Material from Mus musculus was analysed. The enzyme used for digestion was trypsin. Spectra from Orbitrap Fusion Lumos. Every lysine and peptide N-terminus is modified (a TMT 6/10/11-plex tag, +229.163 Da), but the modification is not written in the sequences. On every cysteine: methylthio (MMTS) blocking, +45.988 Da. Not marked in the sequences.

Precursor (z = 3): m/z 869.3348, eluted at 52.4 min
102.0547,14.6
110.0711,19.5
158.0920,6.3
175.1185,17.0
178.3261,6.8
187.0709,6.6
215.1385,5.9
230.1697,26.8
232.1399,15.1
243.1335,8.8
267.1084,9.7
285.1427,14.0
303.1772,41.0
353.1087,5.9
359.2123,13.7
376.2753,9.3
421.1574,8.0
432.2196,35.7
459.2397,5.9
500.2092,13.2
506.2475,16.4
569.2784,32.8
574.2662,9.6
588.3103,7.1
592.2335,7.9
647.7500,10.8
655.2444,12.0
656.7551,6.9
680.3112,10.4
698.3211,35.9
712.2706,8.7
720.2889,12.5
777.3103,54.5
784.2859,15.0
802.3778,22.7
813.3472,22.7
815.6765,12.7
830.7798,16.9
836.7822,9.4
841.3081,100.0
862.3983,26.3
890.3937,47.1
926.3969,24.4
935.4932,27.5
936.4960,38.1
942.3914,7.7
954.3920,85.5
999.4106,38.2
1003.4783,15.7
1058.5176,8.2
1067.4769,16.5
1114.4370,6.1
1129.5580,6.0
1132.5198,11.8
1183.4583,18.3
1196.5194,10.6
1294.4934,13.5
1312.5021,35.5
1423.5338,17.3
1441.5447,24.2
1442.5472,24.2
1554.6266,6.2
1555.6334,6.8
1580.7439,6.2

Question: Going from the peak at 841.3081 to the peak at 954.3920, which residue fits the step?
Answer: The residue matching the gap of 113.0839 is leucine or isoleucine (L/I), residue mass 113.0841.

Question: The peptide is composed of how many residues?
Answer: It contains 20 residues.

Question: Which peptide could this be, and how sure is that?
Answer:
1. EM(ox)CEGLLEES(ph)DGEDEHEAGR (confidence 0.99)

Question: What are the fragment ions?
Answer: 102.0547 immonium E | 110.0711 immonium H | 158.0920 y_1-NH3 | 175.1185 y_1 | 187.0709 internal EG | 215.1385 internal LE-CO | 230.1697 tag ion | 232.1399 y_2 | 243.1335 internal LE | 267.1084 internal EH | 285.1427 y_5 2+ | 303.1772 y_3 | 359.2123 b_1 | 432.2196 y_4 | 500.2092 y_9 2+ | 506.2475 b_2 | 569.2784 y_5 | 592.2335 y_11-H3PO4 2+ | 655.2444 b_3 | 656.7551 y_12-H3PO4 2+ | 680.3112 y_6-H2O | 698.3211 y_6 | 720.2889 b_4-CH4SO | 777.3103 b_5-CH4SO | 784.2859 b_4 | 813.3472 y_7 | 841.3081 b_5 | 890.3937 b_6-CH4SO | 926.3969 a_6 | 942.3914 y_8 | 954.3920 b_6 | 999.4106 y_9 | 1003.4783 b_7-CH4SO | 1067.4769 b_7 | 1114.4370 y_10 | 1132.5198 b_8-CH4SO | 1183.4583 y_11-H3PO4 | 1196.5194 b_8 | 1312.5021 y_12-H3PO4 | 1441.5447 y_13-H3PO4 | 1442.5472 y_13-H3PO4 iso1 | 1554.6266 y_14-H3PO4 | 1555.6334 y_14-H3PO4 iso1